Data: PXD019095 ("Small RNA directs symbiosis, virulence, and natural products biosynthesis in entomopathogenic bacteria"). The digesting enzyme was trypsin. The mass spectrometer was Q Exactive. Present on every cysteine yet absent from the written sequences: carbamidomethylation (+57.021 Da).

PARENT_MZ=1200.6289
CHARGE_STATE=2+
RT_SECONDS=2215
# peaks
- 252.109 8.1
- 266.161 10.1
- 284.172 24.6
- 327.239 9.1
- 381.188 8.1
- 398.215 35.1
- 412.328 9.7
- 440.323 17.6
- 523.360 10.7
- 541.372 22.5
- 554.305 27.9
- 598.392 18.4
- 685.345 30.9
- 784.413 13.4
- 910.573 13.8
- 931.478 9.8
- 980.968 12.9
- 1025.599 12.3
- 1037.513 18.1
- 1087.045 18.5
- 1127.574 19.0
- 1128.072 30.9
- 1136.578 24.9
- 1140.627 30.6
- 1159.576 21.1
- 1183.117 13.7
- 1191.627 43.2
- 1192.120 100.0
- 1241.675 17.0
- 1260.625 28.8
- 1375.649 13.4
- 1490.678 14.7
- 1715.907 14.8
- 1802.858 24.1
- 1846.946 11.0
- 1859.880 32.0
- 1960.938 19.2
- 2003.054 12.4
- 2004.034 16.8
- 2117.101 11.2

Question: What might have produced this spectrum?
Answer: KVVLTGPSKDDTPMFVMGVNHK [confident]

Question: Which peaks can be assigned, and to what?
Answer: {"internal NH": 252.109, "y2-H2O": 266.161, "y2": 284.172, "b3": 327.239, "y3-NH3": 381.188, "y3": 398.215, "a4": 412.328, "b4": 440.323, "b5-H2O": 523.360, "b5": 541.372, "y5": 554.305, "b6": 598.392, "y6": 685.345, "y7": 784.413, "b9": 910.573, "y8": 931.478, "y18++": 980.968, "b10": 1025.599, "y19++": 1037.513, "y20++": 1087.045, "b21++": 1127.574, "y21-NH3++": 1128.072, "y21++": 1136.578, "b11": 1140.627, "y10": 1159.576, "prec-H2O++": 1191.627, "prec-NH3++": 1192.120, "b12": 1241.675, "y11": 1260.625, "y12": 1375.649, "y13": 1490.678, "b16": 1715.907, "y16": 1802.858, "b17": 1846.946, "y17": 1859.880, "y18": 1960.938}

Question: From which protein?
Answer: Glyceraldehyde-3-phosphate dehydrogenase (gapA, A0A6L9JG18), residues 116 to 137.

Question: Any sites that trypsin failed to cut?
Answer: Missed sites: 2, after K1 and K9.

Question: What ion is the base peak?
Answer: m/z 1192.120 is due to prec-NH3++, that is, the whole peptide after loss of ammonia.